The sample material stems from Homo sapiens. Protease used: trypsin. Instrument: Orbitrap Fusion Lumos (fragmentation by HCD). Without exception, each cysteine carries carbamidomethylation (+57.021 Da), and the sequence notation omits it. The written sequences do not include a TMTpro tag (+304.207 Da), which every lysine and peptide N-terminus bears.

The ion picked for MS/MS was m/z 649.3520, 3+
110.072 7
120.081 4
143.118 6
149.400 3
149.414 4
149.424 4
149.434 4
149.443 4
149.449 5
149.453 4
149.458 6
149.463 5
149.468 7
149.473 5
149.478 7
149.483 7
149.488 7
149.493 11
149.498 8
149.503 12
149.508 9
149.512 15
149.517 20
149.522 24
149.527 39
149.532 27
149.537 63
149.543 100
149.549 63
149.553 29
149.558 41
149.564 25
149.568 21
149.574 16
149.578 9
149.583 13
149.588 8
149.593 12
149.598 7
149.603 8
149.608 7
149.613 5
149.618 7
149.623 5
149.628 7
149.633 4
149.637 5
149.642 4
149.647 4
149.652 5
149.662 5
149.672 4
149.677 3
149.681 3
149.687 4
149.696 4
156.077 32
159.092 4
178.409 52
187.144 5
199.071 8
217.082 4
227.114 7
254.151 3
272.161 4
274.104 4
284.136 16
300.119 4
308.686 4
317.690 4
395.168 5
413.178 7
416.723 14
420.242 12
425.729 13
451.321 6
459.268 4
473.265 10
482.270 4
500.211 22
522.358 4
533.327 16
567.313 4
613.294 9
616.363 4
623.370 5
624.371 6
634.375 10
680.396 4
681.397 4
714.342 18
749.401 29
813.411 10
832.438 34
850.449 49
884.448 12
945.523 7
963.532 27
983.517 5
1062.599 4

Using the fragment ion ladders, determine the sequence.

From precursor m/z 649.3520 and charge 3+, the neutral mass comes to 1945.034 Da.

Stepping through the y ions from the C-terminus, beginning from water plus a proton (19.018):
y1 156.077: +137.059 = H
y2 227.114: +71.037 = A
y3 284.136: +57.022 = G
y4 413.178: +129.042 = E
y5 500.211: +87.033 = S
y6 613.294: +113.083 = L/I
y7 714.342: +101.048 = T
y8 813.411: +99.069 = V
y9 884.448: +71.037 = A
y10 983.517: +99.069 = V
Remainder from the last y ion to MH+: 962.52 = a gap, left open

The b series is read from the N-terminus and starts from a proton (1.007):
b1 420.242: +419.235 = D with the terminal +304.21
b2 533.327: +113.085 = L/I
b3 634.375: +101.048 = T
b4 749.401: +115.026 = D
b5 850.449: +101.048 = T
b6 963.532: +113.083 = L/I
b7 1062.599: +99.067 = V

Spectrum assigned to DITDTLVAVTISEGAH (calc. 1945.033 Da). The mass differences alone cannot distinguish L from I.

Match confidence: confident, 99%
Assigned peaks: imm(H) = 110.072 | y1 = 156.077 | y2 = 227.114 | internal AVT-H2O = 254.151 | internal AVT = 272.161 | internal SEG = 274.104 | y3 = 284.136 | y4-H2O = 395.168 | y4 = 413.178 | b1 = 420.242 | y5 = 500.211 | b2 = 533.327 | y6 = 613.294 | b3-H2O = 616.363 | b3 = 634.375 | y7 = 714.342 | b4 = 749.401 | y8 = 813.411 | b5-H2O = 832.438 | b5 = 850.449 | y9 = 884.448 | b6-H2O = 945.523 | b6 = 963.532 | y10 = 983.517 | b7 = 1062.599